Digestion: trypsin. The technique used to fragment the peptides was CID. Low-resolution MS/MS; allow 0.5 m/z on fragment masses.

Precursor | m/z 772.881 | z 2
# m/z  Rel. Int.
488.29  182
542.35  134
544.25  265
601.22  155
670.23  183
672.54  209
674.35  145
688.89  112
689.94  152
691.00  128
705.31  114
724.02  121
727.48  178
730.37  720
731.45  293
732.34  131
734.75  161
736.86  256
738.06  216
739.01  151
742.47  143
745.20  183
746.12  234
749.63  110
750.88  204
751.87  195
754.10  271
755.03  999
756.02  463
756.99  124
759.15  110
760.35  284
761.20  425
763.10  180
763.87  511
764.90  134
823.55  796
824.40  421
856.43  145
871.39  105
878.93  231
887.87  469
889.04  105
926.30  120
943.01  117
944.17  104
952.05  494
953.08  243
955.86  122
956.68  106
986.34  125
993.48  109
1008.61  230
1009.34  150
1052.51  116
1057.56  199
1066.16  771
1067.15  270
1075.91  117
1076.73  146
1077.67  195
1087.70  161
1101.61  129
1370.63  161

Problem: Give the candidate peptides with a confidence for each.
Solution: DDLNTDAQALEALR
Estimated confidence: 0.99

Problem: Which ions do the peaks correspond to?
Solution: 488.29 = y4; 601.22 = y5; 672.54 = y6; 871.39 = y8; 986.34 = y9; 1087.70 = y10; 544.25 = y10++; 674.35 = b6; 745.20 = b7; 1057.56 = b10; 1370.63 = b13; 542.35 = b5-NH3; 856.43 = b8-NH3; 926.30 = b9-H2O; 763.87 = p-H2O++

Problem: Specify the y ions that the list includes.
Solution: y4, y5, y6, y8, y9 and y10.